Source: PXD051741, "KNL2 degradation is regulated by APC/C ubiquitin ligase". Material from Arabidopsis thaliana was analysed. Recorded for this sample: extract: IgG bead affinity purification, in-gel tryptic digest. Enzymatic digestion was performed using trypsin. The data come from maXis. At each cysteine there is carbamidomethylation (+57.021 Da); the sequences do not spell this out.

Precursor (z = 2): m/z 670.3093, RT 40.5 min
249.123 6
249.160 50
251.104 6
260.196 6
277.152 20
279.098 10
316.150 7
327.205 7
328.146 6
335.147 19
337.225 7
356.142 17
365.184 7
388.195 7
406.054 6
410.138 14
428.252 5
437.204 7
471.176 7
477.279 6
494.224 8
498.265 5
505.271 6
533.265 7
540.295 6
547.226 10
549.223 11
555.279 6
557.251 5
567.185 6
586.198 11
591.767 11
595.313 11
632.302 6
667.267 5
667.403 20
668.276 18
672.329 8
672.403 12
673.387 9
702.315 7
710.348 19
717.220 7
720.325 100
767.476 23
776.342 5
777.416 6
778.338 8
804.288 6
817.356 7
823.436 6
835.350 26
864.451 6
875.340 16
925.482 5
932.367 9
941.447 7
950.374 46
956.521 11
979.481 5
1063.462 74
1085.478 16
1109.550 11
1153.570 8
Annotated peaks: y3 +MSK at 365.18, y4 +E at 494.22, y6 +PE at 720.33, y7 +D at 835.35, y8 +D at 950.37, y9 +I at 1063.46, b2 +LY at 277.15, b4 +ID at 505.27, y6-H2O at 702.32, y7-H2O at 817.36, y8-H2O at 932.37, a2 at 249.16, int PEE at 356.14
Peptide: LYIDDPEEMSK, 0.99
Chemical formula: C58H90N12O22S; Calculated monoisotopic mass: 1338.6013 Da; Precursor error: +2.0 ppm; Intensity explained: 45%; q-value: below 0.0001; Observed mass: 1338.604 Da; Order not shown by the fragments: L1-Y2, P6-E7, M9-K11